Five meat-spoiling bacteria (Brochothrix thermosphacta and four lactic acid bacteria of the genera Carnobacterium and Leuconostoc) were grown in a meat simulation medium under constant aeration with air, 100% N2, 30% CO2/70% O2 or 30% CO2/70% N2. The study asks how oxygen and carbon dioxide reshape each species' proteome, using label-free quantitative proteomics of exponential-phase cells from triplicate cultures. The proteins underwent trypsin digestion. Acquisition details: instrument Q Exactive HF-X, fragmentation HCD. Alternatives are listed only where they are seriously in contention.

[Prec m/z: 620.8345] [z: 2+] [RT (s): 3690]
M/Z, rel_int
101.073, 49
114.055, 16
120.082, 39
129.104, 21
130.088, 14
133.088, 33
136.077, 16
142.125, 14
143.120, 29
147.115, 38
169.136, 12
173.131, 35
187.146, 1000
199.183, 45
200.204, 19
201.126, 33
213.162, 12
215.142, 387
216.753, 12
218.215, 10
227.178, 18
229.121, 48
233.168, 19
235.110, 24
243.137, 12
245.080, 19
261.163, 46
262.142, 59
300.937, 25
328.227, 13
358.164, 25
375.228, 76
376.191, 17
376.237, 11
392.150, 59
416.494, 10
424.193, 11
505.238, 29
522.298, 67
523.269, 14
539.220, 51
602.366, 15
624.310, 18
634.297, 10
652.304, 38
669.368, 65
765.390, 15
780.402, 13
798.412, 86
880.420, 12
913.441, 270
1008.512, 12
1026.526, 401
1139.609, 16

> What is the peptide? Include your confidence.
TLIDEFFLDK
Probability: 0.99
Next best: nothing close

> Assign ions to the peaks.
147.12 y(1), 262.14 y(2), 375.23 y(3), 522.30 y(4), 669.37 y(5), 798.41 y(6), 913.44 y(7), 1026.53 y(8), 1139.61 y(9), 215.14 b(2), 328.23 b(3), 129.10 y(1)-H2O, 130.09 y(1)-NH3, 780.40 y(6)-H2O, 1008.51 y(8)-H2O, 187.15 a(2), 199.18 int. LI-CO, 201.13 int. ID-CO, 227.18 int. LI, 229.12 int. ID, 233.17 int. FL-CO, 245.08 int. DE, 261.16 int. FL, 358.16 int. IDE, 376.19 int. FLD, 392.15 int. DEF, 424.19 int. EFF, 505.24 int. IDEF, 539.22 int. DEFF, 120.08 imm. F

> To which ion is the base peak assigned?
The ion a(2) accounts for m/z 187.146: the first 2 residues (TL), charge 1+, minus CO.

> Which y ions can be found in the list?
y1, y2, y3, y4, y5, y6, y7, y8 and y9.

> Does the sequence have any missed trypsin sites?
No missed cleavages.

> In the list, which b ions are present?
b2 and b3.